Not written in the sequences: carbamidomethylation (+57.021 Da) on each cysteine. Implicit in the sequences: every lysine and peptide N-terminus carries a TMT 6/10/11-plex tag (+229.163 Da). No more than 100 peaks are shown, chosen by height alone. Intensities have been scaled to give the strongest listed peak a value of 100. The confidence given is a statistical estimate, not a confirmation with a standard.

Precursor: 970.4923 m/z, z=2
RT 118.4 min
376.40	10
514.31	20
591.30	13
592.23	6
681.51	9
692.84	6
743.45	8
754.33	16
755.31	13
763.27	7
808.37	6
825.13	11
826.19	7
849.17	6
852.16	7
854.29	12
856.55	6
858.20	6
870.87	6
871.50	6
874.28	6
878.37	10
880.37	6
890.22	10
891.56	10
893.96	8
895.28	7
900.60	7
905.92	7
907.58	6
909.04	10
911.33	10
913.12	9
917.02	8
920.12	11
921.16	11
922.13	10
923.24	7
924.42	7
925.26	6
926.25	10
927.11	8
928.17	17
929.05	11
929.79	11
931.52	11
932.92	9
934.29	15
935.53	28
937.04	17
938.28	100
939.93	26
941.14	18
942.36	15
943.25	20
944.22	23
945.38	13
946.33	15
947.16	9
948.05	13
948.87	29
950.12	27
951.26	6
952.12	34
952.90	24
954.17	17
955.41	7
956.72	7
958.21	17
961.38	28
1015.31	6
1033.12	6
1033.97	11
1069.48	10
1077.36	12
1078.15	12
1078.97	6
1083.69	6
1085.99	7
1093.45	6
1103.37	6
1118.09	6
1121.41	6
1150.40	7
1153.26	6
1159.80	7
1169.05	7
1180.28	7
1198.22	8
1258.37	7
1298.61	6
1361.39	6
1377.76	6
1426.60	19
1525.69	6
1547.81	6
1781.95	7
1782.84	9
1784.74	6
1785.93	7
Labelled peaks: 514.31 [y4+], 854.29 [b5+], 911.33 [b6+], 1426.60 [b10+], 1069.48 [y9-NH3+], 961.38 [precursor-H2O++]
Sequences that fit:
  TYTMQGTWVEPELR | 0.90
PTMs: only the fixed ones | Elemental formula: C84[13C]4H135N20[15N]O26S | Calculated monoisotopic mass: 1938.9712 Da | Share of listed intensity explained: 8% | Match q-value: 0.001 | Observed mass: 1938.970 Da

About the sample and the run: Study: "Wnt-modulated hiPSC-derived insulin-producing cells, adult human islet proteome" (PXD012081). The sample was prepared from Homo sapiens. Experimental condition: run type: fraction series; material: hiPSC-derived pancreatic endocrine cells and adult pancreatic islets (mixed in TMT pool); extract: basic pH reversed-phase peptide fraction. Cleavage enzyme: trypsin. MS instrument: Orbitrap Fusion | fragmentation: CID. Low-resolution MS/MS; allow 0.5 m/z on fragment masses.